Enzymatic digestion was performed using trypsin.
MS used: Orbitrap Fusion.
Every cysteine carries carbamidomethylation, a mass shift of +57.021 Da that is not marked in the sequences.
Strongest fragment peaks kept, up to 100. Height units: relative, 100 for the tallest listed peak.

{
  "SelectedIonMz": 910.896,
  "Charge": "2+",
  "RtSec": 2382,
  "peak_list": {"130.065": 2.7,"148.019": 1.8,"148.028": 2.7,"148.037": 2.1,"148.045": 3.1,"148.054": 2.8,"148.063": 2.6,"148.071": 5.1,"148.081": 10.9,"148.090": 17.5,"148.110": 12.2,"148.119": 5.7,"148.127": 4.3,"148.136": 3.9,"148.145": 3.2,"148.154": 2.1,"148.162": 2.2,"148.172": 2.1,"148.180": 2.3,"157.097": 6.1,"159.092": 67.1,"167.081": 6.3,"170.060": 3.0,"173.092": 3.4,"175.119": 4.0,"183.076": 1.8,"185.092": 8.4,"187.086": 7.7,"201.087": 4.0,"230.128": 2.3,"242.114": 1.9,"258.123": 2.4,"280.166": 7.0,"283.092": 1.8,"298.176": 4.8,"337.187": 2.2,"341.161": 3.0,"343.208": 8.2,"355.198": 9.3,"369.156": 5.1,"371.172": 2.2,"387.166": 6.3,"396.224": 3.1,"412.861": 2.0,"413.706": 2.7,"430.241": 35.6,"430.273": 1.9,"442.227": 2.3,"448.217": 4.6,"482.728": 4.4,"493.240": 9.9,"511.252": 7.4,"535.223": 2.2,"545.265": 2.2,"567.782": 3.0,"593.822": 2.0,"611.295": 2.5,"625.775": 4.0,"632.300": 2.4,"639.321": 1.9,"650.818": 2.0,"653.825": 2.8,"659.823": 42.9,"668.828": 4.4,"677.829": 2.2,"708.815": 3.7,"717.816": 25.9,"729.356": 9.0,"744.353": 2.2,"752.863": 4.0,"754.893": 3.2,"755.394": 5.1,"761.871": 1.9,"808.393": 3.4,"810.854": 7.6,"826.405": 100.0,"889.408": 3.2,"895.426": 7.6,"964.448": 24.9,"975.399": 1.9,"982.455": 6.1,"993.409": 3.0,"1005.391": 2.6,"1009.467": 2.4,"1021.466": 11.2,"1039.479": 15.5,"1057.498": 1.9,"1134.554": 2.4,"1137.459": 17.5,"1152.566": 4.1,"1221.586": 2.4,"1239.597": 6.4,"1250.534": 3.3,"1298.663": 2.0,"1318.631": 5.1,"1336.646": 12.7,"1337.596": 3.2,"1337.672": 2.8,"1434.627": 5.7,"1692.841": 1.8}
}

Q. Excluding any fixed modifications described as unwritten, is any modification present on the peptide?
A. Yes, the peptide has phosphorylation on S9.

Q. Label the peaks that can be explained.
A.
| m/z | ion |
|---|---|
| 826.405 | y8 |
| 159.092 | immonium W |
| 430.241 | y4 |
| 717.816 | y14(2+) |
| 1137.459 | y11 |
| 1039.479 | y11-98 |
| 1336.646 | y14-98 |
| 355.198 | int. PSLG |
| 729.356 | y7 |
| 185.092 | int. PS |
| 343.208 | y3 |
| 895.426 | y9-98 |
| 810.854 | y15(2+) |
| 280.166 | int. PSL-18 |
| 1239.597 | y13-98 |
| 167.081 | int. PS-18 |
| 387.166 | b3 |
| 157.097 | int. PS-28 |
| 982.455 | y10-98 |
| 1434.627 | y14 |
| 369.156 | b3-18 |
| 298.176 | int. PSL |
| 448.217 | y9-98(2+) |
| 668.828 | y14-98(2+) |
| 1152.566 | y12-98 |
| 175.119 | y1 |
| 201.087 | b2 |
| 625.775 | y12(2+) |
| 708.815 | y14-18(2+) |
| 808.393 | y8-18 |
| 173.092 | a2 |
| 1250.534 | y12 |
| 993.409 | y9 |
| 413.706 | y8(2+) |
| 632.300 | y6 |
| 258.123 | int. AW |
| 442.227 | int. PSLGS |
| 230.128 | int. AW-28 |
| 371.172 | int. WPS |
| 545.265 | y5 |
| 761.871 | y15-98(2+) |
| 975.399 | y9-18 |
| 183.076 | b2-18 |

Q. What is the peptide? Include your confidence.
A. EAWPSLGSS(+79.97)PPSDSPAR (99%)

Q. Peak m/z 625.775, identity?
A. The ion observed at m/z 625.775 is y12(2+). It represents the last 12 residues (LGSSPPSDSPAR), charge 2+.

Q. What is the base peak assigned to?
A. Peak at m/z 826.405, assigned y8: the last 8 residues (PPSDSPAR), charge 1+.